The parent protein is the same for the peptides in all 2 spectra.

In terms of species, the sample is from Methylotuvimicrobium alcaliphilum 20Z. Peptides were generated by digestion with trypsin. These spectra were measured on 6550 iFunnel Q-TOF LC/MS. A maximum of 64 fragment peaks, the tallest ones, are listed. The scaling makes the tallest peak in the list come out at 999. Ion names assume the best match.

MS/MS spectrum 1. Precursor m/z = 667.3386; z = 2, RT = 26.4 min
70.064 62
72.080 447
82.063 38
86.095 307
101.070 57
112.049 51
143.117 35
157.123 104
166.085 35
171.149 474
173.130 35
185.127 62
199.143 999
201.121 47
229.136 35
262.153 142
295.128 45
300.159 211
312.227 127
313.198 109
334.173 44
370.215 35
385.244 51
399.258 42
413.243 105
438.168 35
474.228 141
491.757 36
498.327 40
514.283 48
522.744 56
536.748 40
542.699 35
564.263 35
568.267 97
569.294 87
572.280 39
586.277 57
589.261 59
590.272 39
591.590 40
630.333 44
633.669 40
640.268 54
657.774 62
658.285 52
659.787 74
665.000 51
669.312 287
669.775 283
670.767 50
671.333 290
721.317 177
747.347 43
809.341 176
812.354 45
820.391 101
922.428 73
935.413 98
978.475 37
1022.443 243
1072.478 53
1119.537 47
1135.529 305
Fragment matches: 590.27 y6 | 721.32 y7 | 820.39 y8 | 935.41 y9 | 1022.44 y10 | 1135.53 y11 | 568.27 y11++ | 199.14 b2 | 312.23 b3 | 399.26 b4 | 514.28 b5 | 171.15 a2 | 201.12 int IS | 72.08 V immonium | 86.10 L/I immonium
ID: VVISDVMDAAGEK
Est. probability: 0.90

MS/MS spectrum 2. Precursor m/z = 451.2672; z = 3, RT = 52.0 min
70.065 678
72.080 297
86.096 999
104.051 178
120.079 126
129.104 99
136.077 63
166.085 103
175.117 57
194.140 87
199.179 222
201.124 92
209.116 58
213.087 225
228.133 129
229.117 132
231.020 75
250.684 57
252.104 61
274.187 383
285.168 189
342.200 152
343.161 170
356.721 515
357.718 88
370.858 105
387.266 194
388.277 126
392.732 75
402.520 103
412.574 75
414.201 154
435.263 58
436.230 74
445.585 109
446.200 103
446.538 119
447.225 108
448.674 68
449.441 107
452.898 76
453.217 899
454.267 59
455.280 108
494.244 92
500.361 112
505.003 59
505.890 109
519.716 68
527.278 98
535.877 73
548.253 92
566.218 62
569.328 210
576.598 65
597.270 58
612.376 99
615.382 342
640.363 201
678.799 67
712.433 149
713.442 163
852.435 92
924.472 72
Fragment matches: 175.12 y1 | 274.19 y2 | 387.27 y3 | 194.14 y3++ | 500.36 y4 | 250.68 y4++ | 615.38 y5 | 712.43 y6 | 356.72 y6++ | 342.20 b3 | 455.28 b4 | 569.33 b5 | 640.36 b6 | 852.44 b8 | 199.18 a2 | 445.59 precursor-NH3+++ | 201.12 int LD-CO | 213.09 int PD | 228.13 int LN | 229.12 int LD | 343.16 int DLN | 70.07 P immonium | 72.08 V immonium | 86.10 L/I immonium
ID: LLDLNAPDIIVR
Est. probability: 0.99

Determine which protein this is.
DNA-directed RNA polymerase subunit beta' (rpoC, G4STM4).

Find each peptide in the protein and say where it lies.
LLDLNAPDIIVR (282-293), VVISDVMDAAGEK (843-855).

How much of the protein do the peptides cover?
2% (25 of 1404 residues).